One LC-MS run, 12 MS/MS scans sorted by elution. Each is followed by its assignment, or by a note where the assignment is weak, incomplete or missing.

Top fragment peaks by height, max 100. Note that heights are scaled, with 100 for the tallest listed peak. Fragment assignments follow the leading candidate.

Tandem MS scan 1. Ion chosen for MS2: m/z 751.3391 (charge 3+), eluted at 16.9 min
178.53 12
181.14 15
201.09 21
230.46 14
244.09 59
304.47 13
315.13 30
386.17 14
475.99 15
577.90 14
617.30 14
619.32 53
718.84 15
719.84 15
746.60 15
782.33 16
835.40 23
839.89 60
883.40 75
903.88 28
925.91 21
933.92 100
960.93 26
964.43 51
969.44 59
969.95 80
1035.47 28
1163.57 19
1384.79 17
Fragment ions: 619.32 = y6; 835.40 = y8 +TD; 964.43 = y9 +E; 1035.47 = y10 +A; 1163.57 = y11 +K; 718.84 = y14²⁺ +SGE; 839.89 = y17²⁺ +GNA; 883.40 = y18²⁺ +S; 933.92 = y19²⁺ +T; 969.44 = y20²⁺ +A; 244.09 = b3 +GGE; 315.13 = b4 +A; 386.17 = b5 +A; 960.93 = y20-NH3²⁺; 201.09 = int EA; 969.95 = y20²⁺ isotope
Possible sequences:
#1 GGEAATSGNASGEKAETDAGSQTR, 0.90
Modifications: none | Precursor error: +0.3 ppm | Bonds covered: 11 of 23 | Observed mass: 2250.995 Da | Order not shown by the fragments: G1-E3, G8-A10, S11-E13, T17-D18, A19-R24

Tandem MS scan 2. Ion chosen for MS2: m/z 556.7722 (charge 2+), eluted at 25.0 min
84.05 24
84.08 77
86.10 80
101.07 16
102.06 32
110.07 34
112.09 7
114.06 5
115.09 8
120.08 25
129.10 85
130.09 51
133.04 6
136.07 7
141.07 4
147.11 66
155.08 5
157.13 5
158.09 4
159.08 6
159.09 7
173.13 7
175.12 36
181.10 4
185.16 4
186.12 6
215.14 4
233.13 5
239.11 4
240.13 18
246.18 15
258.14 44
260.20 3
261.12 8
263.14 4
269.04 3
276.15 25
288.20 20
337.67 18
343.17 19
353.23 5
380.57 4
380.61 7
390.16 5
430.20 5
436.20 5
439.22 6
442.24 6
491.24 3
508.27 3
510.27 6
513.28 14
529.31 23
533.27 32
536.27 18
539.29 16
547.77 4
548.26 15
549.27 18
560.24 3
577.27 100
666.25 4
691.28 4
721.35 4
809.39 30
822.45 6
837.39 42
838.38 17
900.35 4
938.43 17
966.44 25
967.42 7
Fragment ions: 147.11 = y1 +K; 276.15 = y2 +E; 439.22 = y3 +Y; 536.27 = y4 +P; 343.17 = b3 +RAD; 430.20 = b4 +S; 577.27 = b5 +F; 337.67 = b6²⁺ +P; 837.39 = b7 +Y; 966.44 = b8 +E; 129.10 = y1-H2O; 130.09 = y1-NH3; 258.14 = y2-H2O; 938.43 = y8-H2O; 560.24 = b5-NH3; 549.27 = a5; 809.39 = a7; 547.77 = p-H2O²⁺; 548.26 = p-NH3²⁺; 390.16 = int PYE; 84.05 = imm. E-H2O; 84.08 = imm. K-NH3; 102.06 = imm. E; 112.09 = imm. R-NH3; 120.08 = imm. F; 136.07 = imm. Y
Possible sequences:
#1 RADSFPYEK, 0.99
Modifications: none | Precursor error: +0.0 ppm | Bonds covered: 6 of 8 | Observed mass: 1111.530 Da | Order not shown by the fragments: R1-D3

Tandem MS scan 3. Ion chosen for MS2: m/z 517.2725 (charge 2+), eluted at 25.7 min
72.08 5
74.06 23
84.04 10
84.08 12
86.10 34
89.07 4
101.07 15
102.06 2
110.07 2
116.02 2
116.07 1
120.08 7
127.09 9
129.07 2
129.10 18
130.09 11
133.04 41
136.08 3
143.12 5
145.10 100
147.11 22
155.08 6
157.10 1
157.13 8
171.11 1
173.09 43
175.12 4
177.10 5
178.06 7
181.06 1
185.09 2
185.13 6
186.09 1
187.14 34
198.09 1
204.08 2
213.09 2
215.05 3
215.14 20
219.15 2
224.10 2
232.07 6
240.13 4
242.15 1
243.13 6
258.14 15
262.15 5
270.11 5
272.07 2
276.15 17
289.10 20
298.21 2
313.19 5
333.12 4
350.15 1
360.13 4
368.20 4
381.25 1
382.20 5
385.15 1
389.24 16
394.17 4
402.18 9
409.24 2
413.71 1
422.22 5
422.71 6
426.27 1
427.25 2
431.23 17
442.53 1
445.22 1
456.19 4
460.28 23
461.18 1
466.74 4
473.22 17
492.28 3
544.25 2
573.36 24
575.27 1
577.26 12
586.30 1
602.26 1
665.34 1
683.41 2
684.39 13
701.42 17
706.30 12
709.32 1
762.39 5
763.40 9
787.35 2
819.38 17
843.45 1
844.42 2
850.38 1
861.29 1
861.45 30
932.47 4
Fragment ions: 147.11 = y1 +K; 276.15 = y2 +E; 389.24 = y3 +I; 460.28 = y4 +A; 573.36 = y5 +L; 701.42 = y6 +Q; 861.45 = y7 +C[+57.0215]; 431.23 = y7²⁺; 466.74 = y8²⁺ +A; 173.09 = b2 +TA; 333.12 = b3 +C[+57.0215]; 461.18 = b4 +Q; 129.10 = y1-H2O; 130.09 = y1-NH3; 258.14 = y2-H2O; 683.41 = y6-H2O; 684.39 = y6-NH3; 844.42 = y7-NH3; 422.22 = y7-H2O²⁺; 422.71 = y7-NH3²⁺; 155.08 = b2-H2O; 74.06 = a1; 145.10 = a2; 157.13 = int LA-CO; 185.13 = int LA; 204.08 = int AC[+57.0215]-CO; 232.07 = int AC[+57.0215]; 242.15 = int QL; 243.13 = int IE; 289.10 = int C[+57.0215]Q; 298.21 = int LAI; 313.19 = int QLA; 360.13 = int AC[+57.0215]Q; 402.18 = int C[+57.0215]QL; 427.25 = int LAIE; 473.22 = int AC[+57.0215]QL; 84.04 = imm. E-H2O; 84.08 = imm. K-NH3; 86.10 = imm. L/I; 101.07 = imm. Q; 102.06 = imm. E; 133.04 = imm. C(cam)
Possible sequences:
#1 TAC[+57.0215]QLAIEK, 0.99
Modifications: carbamidomethylation on C3 | Precursor error: +3.0 ppm | Bonds covered: 8 of 8 | Observed mass: 1032.530 Da | Order not shown by the fragments: none
Likely interfering peptide: TLLEGEESR, charge 2, m/z 517.26; its peaks: 175.12 = y1; 215.14 = b2; 262.15 = y2; 577.26 = y5; 706.30 = y6; 819.38 = y7; 932.47 = y8

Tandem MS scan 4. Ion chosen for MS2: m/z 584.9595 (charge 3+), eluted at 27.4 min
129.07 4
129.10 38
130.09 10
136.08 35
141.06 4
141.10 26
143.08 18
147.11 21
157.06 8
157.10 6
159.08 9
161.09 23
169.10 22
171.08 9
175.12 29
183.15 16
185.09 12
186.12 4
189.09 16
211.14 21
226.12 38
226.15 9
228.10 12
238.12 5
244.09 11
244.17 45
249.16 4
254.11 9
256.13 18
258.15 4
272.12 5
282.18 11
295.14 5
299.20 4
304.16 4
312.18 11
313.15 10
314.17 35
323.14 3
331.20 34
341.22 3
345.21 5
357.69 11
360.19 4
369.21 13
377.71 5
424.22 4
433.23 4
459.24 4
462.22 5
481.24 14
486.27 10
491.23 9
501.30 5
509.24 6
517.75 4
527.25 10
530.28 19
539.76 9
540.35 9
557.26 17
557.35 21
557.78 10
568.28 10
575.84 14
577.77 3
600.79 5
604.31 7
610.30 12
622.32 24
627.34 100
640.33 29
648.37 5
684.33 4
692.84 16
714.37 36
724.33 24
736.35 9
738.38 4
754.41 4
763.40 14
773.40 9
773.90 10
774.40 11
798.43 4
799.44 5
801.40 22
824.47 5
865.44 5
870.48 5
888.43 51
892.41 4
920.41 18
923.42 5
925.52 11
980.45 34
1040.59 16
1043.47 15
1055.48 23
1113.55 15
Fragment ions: 175.12 = y1 +R; 312.18 = y2 +H; 459.24 = y3 +F; 530.28 = y4 +A; 627.34 = y5 +P; 314.17 = y5²⁺; 714.37 = y6 +S; 357.69 = y6²⁺; 801.40 = y7 +S; 888.43 = y8 +S; 1113.55 = y10 +PQ; 600.79 = y11²⁺ +S; 692.84 = y13²⁺ +PS; 736.35 = y14²⁺ +S; 211.14 = b2 +LP; 282.18 = b3 +A; 369.21 = b4 +S; 640.33 = b7 +PSS; 865.44 = b9 +PQ; 622.32 = b7-H2O; 183.15 = a2; 341.22 = a4; 238.12 = int PAS-H2O; 254.11 = int SPS-H2O; 256.13 = int PAS; 272.12 = int SPS; 295.14 = int SPQ-H2O; 313.15 = int SPQ; 527.25 = int PASPSS
Possible sequences:
#1 LPASPSSPQSSSPAFHR, 0.99
Modifications: none | Precursor error: -1.4 ppm | Bonds covered: 13 of 16 | Observed mass: 1751.857 Da | Order not shown by the fragments: L1-P2, P5-S6, P8-Q9

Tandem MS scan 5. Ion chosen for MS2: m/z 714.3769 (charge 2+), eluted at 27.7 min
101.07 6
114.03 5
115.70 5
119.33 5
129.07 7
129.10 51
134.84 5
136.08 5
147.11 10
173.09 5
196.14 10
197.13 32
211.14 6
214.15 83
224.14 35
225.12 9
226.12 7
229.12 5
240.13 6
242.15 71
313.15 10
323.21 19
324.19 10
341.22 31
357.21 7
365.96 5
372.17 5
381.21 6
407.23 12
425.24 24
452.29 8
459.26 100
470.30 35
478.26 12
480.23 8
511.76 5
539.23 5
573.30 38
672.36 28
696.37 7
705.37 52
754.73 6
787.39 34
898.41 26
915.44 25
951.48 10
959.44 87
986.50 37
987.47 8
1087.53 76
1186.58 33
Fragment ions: 147.11 = y1 +K; 459.26 = y4 +PNT; 573.30 = y5 +N; 672.36 = y6 +V; 787.39 = y7 +D; 915.44 = y8 +Q; 986.50 = y9 +A; 1087.53 = y10 +T; 242.15 = b2 +QL; 341.22 = b3 +V; 129.10 = y1-H2O; 898.41 = y8-NH3; 224.14 = b2-H2O; 225.12 = b2-NH3; 323.21 = b3-H2O; 324.19 = b3-NH3; 425.24 = b4-NH3; 951.48 = b9-H2O; 101.07 = a1; 214.15 = a2; 705.37 = p-H2O²⁺; 173.09 = int TA; 313.15 = int PNT
Possible sequences:
#1 QLVTAQDVNPNTK, 0.99
Modifications: none | Precursor error: -1.7 ppm | Bonds covered: 9 of 12 | Observed mass: 1426.739 Da | Order not shown by the fragments: Q1-L2, P10-T12

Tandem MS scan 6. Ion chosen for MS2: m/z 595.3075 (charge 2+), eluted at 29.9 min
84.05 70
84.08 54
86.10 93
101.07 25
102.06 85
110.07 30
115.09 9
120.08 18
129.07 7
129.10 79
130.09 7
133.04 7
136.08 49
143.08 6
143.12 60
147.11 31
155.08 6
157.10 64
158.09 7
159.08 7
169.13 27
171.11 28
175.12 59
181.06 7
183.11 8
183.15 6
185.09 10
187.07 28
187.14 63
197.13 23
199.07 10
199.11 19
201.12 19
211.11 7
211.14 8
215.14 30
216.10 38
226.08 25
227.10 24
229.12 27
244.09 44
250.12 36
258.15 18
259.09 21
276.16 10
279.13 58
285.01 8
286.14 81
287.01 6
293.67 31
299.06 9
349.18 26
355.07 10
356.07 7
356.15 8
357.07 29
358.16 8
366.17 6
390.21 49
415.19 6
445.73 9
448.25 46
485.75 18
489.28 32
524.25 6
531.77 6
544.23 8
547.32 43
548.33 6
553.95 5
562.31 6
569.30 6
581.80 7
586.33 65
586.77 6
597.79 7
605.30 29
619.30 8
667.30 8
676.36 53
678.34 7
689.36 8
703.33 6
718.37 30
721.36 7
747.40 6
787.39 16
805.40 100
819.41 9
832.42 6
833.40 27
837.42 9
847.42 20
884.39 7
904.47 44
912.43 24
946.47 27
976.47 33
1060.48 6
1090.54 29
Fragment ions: 175.12 = y1 +R; 349.18 = y3 +SS; 448.25 = y4 +V; 547.32 = y5 +V; 676.36 = y6 +E; 805.40 = y7 +E; 904.47 = y8 +V; 1090.54 = y10 +GE; 157.10 = b2 +VG; 286.14 = b3 +E; 158.09 = y1-NH3; 787.39 = y7-H2O; 129.10 = a2; 258.15 = a3; 358.16 = int EVE; 84.05 = imm. E-H2O; 102.06 = imm. E
Possible sequences:
#1 VGEVEEVVSSR, 0.99
Modifications: none | Precursor error: +1.5 ppm | Bonds covered: 9 of 10 | Observed mass: 1188.600 Da | Order not shown by the fragments: none

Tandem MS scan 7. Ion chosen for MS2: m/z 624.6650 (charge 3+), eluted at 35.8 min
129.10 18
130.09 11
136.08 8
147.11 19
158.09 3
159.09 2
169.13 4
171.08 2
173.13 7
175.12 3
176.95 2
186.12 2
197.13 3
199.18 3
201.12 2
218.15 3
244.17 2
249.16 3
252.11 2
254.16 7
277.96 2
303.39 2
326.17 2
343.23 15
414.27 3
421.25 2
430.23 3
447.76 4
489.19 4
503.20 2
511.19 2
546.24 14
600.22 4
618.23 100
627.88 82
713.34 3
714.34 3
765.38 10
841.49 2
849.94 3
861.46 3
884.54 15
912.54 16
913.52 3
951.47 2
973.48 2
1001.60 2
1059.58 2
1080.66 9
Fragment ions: 147.11 = y1 +K; 343.23 = y3 +PV; 414.27 = y4 +A; 1001.60 = y9; 627.88 = y11²⁺ +PR; 503.20 = b4; 618.23 = b5 +D; 765.38 = b13²⁺; 129.10 = y1-H2O; 130.09 = y1-NH3; 249.16 = y5-H2O²⁺; 600.22 = b5-H2O; 169.13 = int PV-CO; 197.13 = int PV; 254.16 = int PR; 489.19 = int C[+57.0215]GRD; 136.08 = imm. Y
Possible sequences:
#1 EC[+57.0215]GRDPRPYLLTAPVK, 0.90
Modifications: carbamidomethylation on C2 | Precursor error: +0.4 ppm | Bonds covered: 6 of 15 | Observed mass: 1870.973 Da | Order not shown by the fragments: E1-R4, P6-R7, P8-T12, P14-V15

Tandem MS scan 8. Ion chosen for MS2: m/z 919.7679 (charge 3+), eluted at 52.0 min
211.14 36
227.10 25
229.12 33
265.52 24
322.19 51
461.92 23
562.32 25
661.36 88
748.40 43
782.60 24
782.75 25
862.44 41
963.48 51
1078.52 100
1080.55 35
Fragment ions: 322.19 = y2 +FR; 661.36 = y5 +PIE; 748.40 = y6 +S; 862.44 = y7 +N; 963.48 = y8 +T; 1078.52 = y9 +D; 229.12 = b2 +VE; 211.14 = int PI; 227.10 = int EP
Possible sequences:
#1 VEGYFEPIATNSEEIDTNSPIEFR, 0.90
Modifications: none | Precursor error: +0.1 ppm | Bonds covered: 7 of 23 | Observed mass: 2756.282 Da | Order not shown by the fragments: V1-E2, G3-I15, P20-E22, F23-R24

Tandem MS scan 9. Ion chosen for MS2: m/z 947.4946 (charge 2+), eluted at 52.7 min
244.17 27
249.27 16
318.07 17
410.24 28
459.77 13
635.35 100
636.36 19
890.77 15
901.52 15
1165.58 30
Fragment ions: 244.17 = y2 +PK; 635.35 = y5 +PFF; 1165.58 = y11; 410.24 = b5-H2O
Possible sequences:
#1 GVGTIMAVGGTESVPFFPK, 0.60
Observed mass: 1892.975 Da

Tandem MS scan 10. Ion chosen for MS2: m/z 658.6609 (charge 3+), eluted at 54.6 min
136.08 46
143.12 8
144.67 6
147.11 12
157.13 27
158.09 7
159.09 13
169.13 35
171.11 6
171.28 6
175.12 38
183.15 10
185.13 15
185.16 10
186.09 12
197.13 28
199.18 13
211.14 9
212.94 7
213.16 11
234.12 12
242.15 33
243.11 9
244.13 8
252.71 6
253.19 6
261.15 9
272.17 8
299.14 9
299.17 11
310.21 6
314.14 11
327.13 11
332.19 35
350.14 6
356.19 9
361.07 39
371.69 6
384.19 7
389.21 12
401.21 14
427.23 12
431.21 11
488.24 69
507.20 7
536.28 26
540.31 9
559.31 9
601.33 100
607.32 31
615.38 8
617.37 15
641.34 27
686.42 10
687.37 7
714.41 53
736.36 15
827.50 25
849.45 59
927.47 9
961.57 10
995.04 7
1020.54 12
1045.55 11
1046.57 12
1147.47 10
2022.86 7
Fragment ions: 175.12 = y1 +R; 401.21 = y3 +PE; 488.24 = y4 +S; 601.33 = y5 +L; 714.41 = y6 +L; 827.50 = y7 +L; 185.13 = b2 +AI; 1147.47 = b10; 158.09 = y1-NH3; 384.19 = y3-NH3; 157.13 = a2
Possible sequences:
#1 AILDC[+57.0215]VEDC[+57.0215]ALLLSPER, 0.90
Modifications: carbamidomethylation on C5 and carbamidomethylation on C9 | Precursor error: +0.5 ppm | Bonds covered: 7 of 16 | Observed mass: 1972.961 Da | Order not shown by the fragments: A1-I2, L3-A10, P15-E16
Likely interfering peptide: IQNAIMAANPVLEAFGNAK, charge 3, m/z 658.02; its peaks: 147.11 = y1; 242.15 = b2; 332.19 = y3; 356.19 = b3; 389.21 = y4; 427.23 = b4; 536.28 = y5; 540.31 = b5; 607.32 = y6; 736.36 = y7; 927.47 = b9

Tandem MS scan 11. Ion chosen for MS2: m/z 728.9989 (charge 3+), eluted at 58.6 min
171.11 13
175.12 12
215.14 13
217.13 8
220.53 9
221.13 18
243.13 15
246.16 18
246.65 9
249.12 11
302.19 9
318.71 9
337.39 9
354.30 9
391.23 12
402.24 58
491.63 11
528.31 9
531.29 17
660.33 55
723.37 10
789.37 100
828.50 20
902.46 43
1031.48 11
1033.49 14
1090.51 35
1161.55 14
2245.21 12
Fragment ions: 175.12 = y1 +R; 246.16 = y2 +A; 402.24 = y4 +GV; 531.29 = y5 +E; 660.33 = y6 +E; 789.37 = y7 +E; 902.46 = y8 +L; 1033.49 = y9 +M; 1090.51 = y10 +G; 1161.55 = y11 +A; 171.11 = int VA; 215.14 = int TL; 243.13 = int LE
Possible sequences:
#1 VDDGTLEYMAGMLEEEGVAR, 0.99
Modifications: none | Precursor error: +1.5 ppm | Bonds covered: 10 of 19 | Observed mass: 2183.975 Da | Order not shown by the fragments: V1-M9, G17-V18

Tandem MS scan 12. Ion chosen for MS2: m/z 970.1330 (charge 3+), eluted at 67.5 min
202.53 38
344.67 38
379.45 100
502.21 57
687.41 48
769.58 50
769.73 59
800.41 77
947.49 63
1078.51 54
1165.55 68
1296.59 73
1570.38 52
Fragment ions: 800.41 = y7; 1078.51 = y9 +MF; 1165.55 = y10 +S; 1296.59 = y11 +M
Possible sequences:
#1 DSAGNIQC[+57.0215]RPIVSTIMSMFAEENPLK, 0.60
Observed mass: 2907.377 Da

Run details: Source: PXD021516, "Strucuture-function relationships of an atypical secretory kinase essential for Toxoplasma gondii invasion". Species of origin: Toxoplasma gondii GT1. The peptides come from proteins digested with trypsin. The instrument in this experiment was Q Exactive Plus.